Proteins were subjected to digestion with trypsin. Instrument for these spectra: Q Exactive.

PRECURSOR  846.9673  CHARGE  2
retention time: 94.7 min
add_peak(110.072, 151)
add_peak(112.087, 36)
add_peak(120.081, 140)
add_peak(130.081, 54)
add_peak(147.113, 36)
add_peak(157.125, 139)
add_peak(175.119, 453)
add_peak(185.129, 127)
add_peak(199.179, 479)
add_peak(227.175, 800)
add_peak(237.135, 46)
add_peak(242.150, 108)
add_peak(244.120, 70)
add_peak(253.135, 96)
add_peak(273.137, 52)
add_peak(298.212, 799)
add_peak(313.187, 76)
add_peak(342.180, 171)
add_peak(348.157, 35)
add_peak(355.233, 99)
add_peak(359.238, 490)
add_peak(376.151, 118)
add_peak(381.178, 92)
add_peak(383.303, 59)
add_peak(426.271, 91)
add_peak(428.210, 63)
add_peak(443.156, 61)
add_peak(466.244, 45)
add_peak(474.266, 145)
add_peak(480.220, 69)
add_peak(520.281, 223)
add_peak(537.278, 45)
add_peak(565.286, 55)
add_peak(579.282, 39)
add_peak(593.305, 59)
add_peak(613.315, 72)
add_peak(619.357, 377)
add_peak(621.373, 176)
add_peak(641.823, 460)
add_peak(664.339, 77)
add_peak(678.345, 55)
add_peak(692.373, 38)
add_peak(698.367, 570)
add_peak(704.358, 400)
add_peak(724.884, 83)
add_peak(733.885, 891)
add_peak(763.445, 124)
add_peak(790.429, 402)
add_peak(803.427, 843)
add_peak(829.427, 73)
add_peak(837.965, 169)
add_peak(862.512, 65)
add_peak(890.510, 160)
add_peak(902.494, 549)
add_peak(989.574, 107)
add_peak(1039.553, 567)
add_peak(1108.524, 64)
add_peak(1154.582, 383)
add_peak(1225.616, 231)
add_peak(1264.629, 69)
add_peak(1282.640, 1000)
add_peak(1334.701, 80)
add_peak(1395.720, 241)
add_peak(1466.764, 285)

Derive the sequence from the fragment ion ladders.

Precursor: m/z 846.9673; charge: 2+; neutral mass: 1691.920 Da.

In the y series, reading runs from the C-terminus and begins at water plus a proton (19.018):
y1 175.119: +156.101 = R
y3 359.238: +184.119 = possibly A + L/I
y4 474.266: +115.028 = D
y6 704.358: +230.092 = possibly E + T, or M + V
y7 803.427: +99.069 = V
y8 902.494: +99.067 = V
y9 1039.553: +137.059 = H
y10 1154.582: +115.029 = D
y11 1225.616: +71.034 = A
y12 1282.640: +57.024 = G
y13 1395.720: +113.080 = L/I
y14 1466.764: +71.044 = A
Gap from the last y ion to MH+: 226.16 = possibly L/I + L/I

b series | from N-terminus | start H+ (1.007):
b2 227.175: +226.168 = possibly L/I + L/I
b3 298.212: +71.037 = A
b ion 890.510: +592.298 = a stretch that the mass alone does not identify
b ion 989.574: +99.064 = V
b ion 1334.701: +345.127 = a stretch that the mass alone does not identify
From the last b ion up to MH+ less water: 340.22 = a stretch that the mass alone does not identify

Together the steps give {226.168}ALGADHVV{230.092}D{184.119}R, with each open stretch written as its mass. L = Leu or Ile.

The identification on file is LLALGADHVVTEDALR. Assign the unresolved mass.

Gap 226.168 -> LL (226.168)
Gap 230.092 -> TE (230.090)
Gap 184.119 -> AL (184.121)
The peptide's calculated mass is 1691.921 Da.

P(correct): 99%
Matched peaks:
* 175.12 = y1
* 359.24 = y3
* 474.27 = y4
* 704.36 = y6
* 803.43 = y7
* 902.49 = y8
* 1039.55 = y9
* 520.28 = y9²⁺
* 1154.58 = y10
* 1225.62 = y11
* 613.32 = y11²⁺
* 1282.64 = y12
* 641.82 = y12²⁺
* 1395.72 = y13
* 698.37 = y13²⁺
* 1466.76 = y14
* 733.89 = y14²⁺
* 790.43 = y15²⁺
* 227.18 = b2
* 298.21 = b3
* 890.51 = b9
* 989.57 = b10
* 1334.70 = b13
* 1264.63 = y12-H2O
* 724.88 = y14-H2O²⁺
* 199.18 = a2
* 862.51 = a9
* 837.97 = parent-H2O²⁺
* 185.13 = int. LA
* 237.14 = int. HV
* 242.15 = int. ALG
* 313.19 = int. ALGA
* 355.23 = int. LALG
* 110.07 = imm. H
* 112.09 = imm. R-NH3